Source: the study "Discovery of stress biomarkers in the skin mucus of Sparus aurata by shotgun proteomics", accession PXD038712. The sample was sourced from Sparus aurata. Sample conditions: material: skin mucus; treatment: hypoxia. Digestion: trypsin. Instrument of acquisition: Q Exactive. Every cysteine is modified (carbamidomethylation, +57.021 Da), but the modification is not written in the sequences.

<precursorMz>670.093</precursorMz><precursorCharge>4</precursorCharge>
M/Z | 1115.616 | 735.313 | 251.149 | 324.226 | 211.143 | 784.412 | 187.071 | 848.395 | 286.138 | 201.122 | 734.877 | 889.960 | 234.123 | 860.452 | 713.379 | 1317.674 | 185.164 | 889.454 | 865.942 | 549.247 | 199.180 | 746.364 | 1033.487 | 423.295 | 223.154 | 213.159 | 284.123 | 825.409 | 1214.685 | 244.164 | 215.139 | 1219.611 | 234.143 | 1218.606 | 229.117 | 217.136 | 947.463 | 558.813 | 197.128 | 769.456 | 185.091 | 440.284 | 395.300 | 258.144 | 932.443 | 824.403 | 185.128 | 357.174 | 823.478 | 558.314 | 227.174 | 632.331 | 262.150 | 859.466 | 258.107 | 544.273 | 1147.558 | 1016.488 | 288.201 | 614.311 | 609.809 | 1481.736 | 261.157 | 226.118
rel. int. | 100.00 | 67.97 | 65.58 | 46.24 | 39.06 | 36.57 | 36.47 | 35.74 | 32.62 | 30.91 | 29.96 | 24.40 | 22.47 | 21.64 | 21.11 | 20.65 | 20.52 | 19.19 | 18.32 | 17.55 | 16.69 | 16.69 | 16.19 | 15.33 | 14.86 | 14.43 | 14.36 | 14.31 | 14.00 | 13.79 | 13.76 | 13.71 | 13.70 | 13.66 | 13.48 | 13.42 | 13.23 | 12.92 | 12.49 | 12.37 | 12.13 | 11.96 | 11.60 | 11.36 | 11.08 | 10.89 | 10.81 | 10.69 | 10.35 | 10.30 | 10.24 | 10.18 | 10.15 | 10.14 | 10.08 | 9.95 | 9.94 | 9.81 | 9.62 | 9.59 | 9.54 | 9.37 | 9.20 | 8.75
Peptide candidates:
* LHPGLNTLHIGADEVYVLGEGEESK (confidence 90%)
Mods: none | Molecular formula: C118H185N31O40 | Calculated mass: 2676.3395 Da | Matched intensity: 26% | Cleavages seen: 8 of 24 | From protein: beta-N-acetylhexosaminidase (HEXD, A0A671XI02) | Protein positions: 145-169 | Measured neutral mass: 2676.343 Da | Order not fixed by the main ion series: L1-H2, P3-E14, G19-E20, G21-E23, S24-K25
Explained peaks:
234.14	y2
549.25	y5
735.31	y7
848.40	y8
947.46	y9
251.15	b2
734.88	b14(2+)
784.41	b15(2+)
865.94	b16(2+)
223.15	a2
357.17	int IGAD